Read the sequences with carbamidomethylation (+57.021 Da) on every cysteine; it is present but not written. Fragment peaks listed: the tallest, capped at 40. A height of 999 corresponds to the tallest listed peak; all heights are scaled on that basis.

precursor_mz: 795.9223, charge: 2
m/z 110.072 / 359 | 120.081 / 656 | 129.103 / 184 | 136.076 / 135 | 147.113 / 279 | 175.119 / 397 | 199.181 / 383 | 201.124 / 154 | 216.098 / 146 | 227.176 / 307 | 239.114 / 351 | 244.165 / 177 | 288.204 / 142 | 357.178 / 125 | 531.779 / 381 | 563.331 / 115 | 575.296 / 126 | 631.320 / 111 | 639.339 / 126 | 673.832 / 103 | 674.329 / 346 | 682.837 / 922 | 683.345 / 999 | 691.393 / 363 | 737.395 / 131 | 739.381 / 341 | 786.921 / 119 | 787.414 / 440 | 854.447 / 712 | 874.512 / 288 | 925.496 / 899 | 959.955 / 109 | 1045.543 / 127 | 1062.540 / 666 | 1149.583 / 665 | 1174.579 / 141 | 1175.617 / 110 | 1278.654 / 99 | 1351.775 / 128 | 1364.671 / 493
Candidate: LLSQSHAYQQFLR - confident
Formula: C72H111N21O20
Calculated mass: 1589.8314 Da
Precursor mass error: -0.9 ppm
Share of listed intensity explained: 82%
Protein's organism: Homo sapiens
Residues whose order the peaks leave open: S3-Q4, Q10-F11
Peak labels:
- 175.119: y1
- 288.204: y2
- 563.331: y4
- 691.393: y5
- 854.447: y6
- 925.496: y7
- 1062.540: y8
- 531.779: y8 2+
- 1149.583: y9
- 575.296: y9 2+
- 1364.671: y11
- 682.837: y11 2+
- 739.381: y12 2+
- 227.176: b2
- 737.395: b7
- 673.832: y11-H2O 2+
- 674.329: y11-NH3 2+
- 199.181: a2
- 786.921: prec-H2O 2+
- 787.414: prec-NH3 2+
- 201.124: LS internal
- 216.098: SQ internal
- 110.072: Imm-H
- 120.081: Imm-F
- 136.076: Imm-Y
- 683.345: y11 2+ isotope

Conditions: Origin (species): Homo sapiens. The sample: run type: fraction series; strain: Hep3B; material: cells; health: hepatocellular carcinoma; method: Q Exactive, data-dependent LC-MS/MS; fraction: fraction 16. Fragmentation mode: HCD.